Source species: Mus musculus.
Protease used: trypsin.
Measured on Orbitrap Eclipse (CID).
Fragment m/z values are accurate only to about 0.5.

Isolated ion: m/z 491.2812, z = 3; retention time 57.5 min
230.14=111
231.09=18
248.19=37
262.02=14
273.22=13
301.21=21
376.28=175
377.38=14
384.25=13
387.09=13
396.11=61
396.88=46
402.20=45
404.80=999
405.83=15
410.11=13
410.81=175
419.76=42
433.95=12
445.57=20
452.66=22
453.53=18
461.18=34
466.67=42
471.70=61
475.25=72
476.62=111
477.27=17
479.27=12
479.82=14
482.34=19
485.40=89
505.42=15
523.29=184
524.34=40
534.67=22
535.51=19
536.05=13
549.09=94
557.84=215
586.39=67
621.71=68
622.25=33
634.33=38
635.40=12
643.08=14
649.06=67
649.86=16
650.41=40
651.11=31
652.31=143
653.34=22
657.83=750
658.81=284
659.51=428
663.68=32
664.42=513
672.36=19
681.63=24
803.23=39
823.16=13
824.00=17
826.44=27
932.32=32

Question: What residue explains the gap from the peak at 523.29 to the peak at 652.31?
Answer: Delta = 129.02; match: glutamate (E) (residue mass 129.04).

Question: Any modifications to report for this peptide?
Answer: Yes, it bears a TMT 6/10/11-plex tag on the N-terminus and a TMT 6/10/11-plex tag on K8.

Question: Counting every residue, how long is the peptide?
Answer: Length: 8 residues.

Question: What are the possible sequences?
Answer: [TMT6plex]-ATFDREFK[TMT6plex]
Confidence: almost certain

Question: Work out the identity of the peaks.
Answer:
376.28: y1
523.29: y2
652.31: y3
404.80: y4++
586.39: y7++
301.21: b1
402.20: b2
664.42: b4
410.81: b5++
475.25: b6++
634.33: y3-H2O
549.09: b7++ or b3
485.40: prec-H2O+++
377.38: y1 iso1
524.34: y2 iso1
635.40: y3-H2O iso1
653.34: y3 iso1

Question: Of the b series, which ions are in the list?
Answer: b1, b2, b4, b5 and b6.

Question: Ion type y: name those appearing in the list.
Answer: y1, y2, y3, y4 and y7.